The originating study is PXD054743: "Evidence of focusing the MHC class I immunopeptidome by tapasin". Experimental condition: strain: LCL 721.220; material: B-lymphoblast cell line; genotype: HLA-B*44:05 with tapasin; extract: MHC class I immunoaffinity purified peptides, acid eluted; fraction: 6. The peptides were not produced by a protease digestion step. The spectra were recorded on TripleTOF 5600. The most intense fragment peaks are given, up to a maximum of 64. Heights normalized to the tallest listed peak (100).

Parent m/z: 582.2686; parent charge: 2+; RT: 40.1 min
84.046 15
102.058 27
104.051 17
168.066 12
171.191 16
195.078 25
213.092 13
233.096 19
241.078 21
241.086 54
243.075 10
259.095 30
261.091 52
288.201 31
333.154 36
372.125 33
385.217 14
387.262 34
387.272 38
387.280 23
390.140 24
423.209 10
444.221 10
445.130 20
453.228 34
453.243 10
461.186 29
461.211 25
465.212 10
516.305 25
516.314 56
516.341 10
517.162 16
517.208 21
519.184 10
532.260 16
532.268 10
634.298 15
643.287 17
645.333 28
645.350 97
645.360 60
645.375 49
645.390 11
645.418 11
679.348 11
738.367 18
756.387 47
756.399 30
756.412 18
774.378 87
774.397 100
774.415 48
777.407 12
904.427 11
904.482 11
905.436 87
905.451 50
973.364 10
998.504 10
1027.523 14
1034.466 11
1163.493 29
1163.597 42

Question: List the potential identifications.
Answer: EEMEEEVRL
Match probability: 99%

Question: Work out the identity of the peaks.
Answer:
mz,ion
84.046,imm(E-H2O)
104.051,imm(M)
241.078,b(2)-H2O
259.095,b(2)
288.201,y(2)
372.125,b(3)-H2O
385.217,int(EVR)
387.272,y(3)
390.140,b(3)
444.221,y(7)-H2O^2
453.228,y(7)^2
516.314,y(4)
519.184,b(4)
645.360,y(5)
756.387,y(6)-H2O
774.397,y(6)
905.436,y(7)
1034.466,y(8)

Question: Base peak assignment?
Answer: The signal at m/z 774.397 corresponds to y(6), namely the last 6 residues (EEEVRL), charge 1+.